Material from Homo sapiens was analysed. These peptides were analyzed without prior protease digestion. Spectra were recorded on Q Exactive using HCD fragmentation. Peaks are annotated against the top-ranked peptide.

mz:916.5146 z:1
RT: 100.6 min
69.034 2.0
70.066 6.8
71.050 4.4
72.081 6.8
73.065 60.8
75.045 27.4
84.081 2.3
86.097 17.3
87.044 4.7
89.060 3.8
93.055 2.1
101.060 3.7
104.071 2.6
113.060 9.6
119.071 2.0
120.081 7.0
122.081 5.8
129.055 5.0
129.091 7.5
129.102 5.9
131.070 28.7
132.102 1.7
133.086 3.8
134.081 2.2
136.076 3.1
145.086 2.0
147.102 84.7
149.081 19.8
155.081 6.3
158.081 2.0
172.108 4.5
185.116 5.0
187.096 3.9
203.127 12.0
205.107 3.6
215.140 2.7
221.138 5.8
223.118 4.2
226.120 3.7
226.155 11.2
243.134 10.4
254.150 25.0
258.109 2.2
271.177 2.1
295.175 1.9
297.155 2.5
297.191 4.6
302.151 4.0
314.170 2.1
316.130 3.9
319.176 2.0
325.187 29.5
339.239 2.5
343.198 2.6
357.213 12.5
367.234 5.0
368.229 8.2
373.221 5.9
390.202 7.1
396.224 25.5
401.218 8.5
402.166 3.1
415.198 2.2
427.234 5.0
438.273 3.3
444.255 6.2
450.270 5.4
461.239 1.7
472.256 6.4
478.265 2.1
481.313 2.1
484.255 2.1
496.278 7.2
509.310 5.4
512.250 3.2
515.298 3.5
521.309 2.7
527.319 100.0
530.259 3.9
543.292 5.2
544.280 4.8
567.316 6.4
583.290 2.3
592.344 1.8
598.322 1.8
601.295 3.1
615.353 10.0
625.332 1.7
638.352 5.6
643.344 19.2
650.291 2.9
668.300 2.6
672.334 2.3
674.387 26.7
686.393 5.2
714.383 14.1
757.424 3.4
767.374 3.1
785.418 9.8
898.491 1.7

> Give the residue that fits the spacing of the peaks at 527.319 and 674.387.
The spacing comes out at 147.068. That corresponds to phenylalanine (F), residue mass 147.068.

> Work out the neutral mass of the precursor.
A neutral mass of 915.507 Da follows from (m/z − 1.00728) × 1.

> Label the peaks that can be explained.
y1 132.10
y6 527.32
y7 674.39
b2 243.13
b3 390.20
b5 544.28
b6 643.34
b7 714.38
b8 785.42
b6-H2O 625.33
a2 215.14
a6 615.35
a8 757.42
int PGV 254.15
int FPG 302.15
int PGVA 325.19
int PGVAA 396.22
int FPGV 401.22
imm P 70.07
imm V 72.08
imm L/I 86.10
imm F 120.08

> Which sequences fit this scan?
LEFPGVAAL, almost certain, 99%